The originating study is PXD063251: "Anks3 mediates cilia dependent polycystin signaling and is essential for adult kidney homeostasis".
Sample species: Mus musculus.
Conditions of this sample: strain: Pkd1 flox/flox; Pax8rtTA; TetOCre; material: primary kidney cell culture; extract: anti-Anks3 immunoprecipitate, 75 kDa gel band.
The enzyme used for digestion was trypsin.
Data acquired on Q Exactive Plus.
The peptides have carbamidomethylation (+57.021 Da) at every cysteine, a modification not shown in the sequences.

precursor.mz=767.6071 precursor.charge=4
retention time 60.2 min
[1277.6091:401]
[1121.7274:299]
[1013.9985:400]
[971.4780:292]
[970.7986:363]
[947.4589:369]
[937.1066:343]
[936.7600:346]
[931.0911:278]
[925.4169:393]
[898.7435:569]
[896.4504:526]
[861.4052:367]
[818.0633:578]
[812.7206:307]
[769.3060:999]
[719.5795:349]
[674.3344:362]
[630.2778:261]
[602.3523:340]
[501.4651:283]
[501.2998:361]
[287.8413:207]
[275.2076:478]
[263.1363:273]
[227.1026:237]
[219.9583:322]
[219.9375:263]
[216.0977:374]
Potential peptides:
1) ASTNNESSNHSFGSLGSLSDKESETPEKK: 90%
Modifications: none; Formula: C125H199N37O53; Precursor mass error: -0.7 ppm; Explained intensity: 31%; Bond coverage: 8 of 28; Taxon: Mus musculus; Measured neutral mass: 3066.399 Da
Labelled peaks: 275.2076 -> y2; 501.2998 -> y4; 602.3523 -> y5; 947.4589 -> y8; 1277.6091 -> y11; 896.4504 -> y17 2+; 898.7435 -> y25 3+; 936.7600 -> y26 3+